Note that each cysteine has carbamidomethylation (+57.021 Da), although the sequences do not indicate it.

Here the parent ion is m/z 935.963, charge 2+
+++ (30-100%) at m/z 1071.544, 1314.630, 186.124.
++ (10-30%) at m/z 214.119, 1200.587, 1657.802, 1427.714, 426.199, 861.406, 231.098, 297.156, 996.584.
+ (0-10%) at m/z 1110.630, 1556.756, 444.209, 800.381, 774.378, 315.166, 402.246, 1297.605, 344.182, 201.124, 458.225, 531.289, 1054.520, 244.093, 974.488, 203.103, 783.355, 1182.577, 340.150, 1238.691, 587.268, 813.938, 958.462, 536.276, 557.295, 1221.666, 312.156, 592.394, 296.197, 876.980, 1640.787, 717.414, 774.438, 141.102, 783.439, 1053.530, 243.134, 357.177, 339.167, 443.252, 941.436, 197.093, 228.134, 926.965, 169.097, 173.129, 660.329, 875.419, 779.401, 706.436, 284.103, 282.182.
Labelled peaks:
ion	m/z
y3 +RNL	402.246
y4 +E	531.289
y5 +E	660.329
y6 +N	774.378
y7 +S	861.406
y8 +L	974.488
y9 +P	1071.544
y9^2+	536.276
y10 +E	1200.587
y11 +N	1314.630
y12 +L	1427.714
y13 +E	1556.756
y14 +T	1657.802
b2 +NV	214.119
b3 +T	315.166
b4 +E	444.209
b5 +L	557.295
b7 +NE	800.381
y2-H2O	228.134
y9-H2O	1053.530
y9-NH3	1054.520
y10-H2O	1182.577
y11-NH3	1297.605
y14-NH3	1640.787
b2-NH3	197.093
b3-H2O	297.156
b4-H2O	426.199
b7-NH3	783.355
a2	186.124
int VT-CO	173.129
int VT	201.124
int TE-CO	203.103
int TE	231.098
int EL	243.134
int NE	244.093
int ELN-H2O	339.167
int TEL	344.182
int ELN	357.177
int VTEL	443.252
int TELN	458.225
Leading candidate: NVTELNEPLSNEERNL (confidence 0.99)
Molecular formula: C77H127N23O31
Matched intensity: 85%
Cleavages seen: 12 of 15
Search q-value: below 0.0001
Protein match: 14-3-3 protein gamma (Ywhag, P61982)
Protein's organism: Mus musculus
Order taken from the database: N1-V2, R14-L16

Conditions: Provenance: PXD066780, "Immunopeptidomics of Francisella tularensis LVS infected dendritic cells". The peptides were not produced by a protease digestion step. MS instrument: Q Exactive.